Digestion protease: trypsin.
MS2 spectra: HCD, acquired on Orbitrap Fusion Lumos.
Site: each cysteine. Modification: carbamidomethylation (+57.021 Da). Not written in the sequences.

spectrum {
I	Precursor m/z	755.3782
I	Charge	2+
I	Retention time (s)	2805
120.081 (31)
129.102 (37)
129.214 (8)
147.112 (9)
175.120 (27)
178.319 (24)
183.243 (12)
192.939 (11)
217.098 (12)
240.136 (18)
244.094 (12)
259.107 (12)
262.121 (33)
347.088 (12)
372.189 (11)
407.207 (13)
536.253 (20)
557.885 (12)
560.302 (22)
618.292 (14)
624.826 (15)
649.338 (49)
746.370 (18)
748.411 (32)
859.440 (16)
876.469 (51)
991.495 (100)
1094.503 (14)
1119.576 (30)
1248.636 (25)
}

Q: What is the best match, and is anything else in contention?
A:
  FNEKDQVLETMR [0.99]

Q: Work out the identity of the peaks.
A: [(120.081, "imm(F)"), (175.120, "y_1"), (244.094, "int NE"), (262.121, "b_2"), (372.189, "int NEK"), (407.207, "y_3"), (536.253, "y_4"), (560.302, "y_9^2"), (624.826, "y_10^2"), (649.338, "y_5"), (746.370, "p-H2O^2"), (748.411, "y_6"), (859.440, "y_7-NH3"), (876.469, "y_7"), (991.495, "y_8"), (1248.636, "y_10")]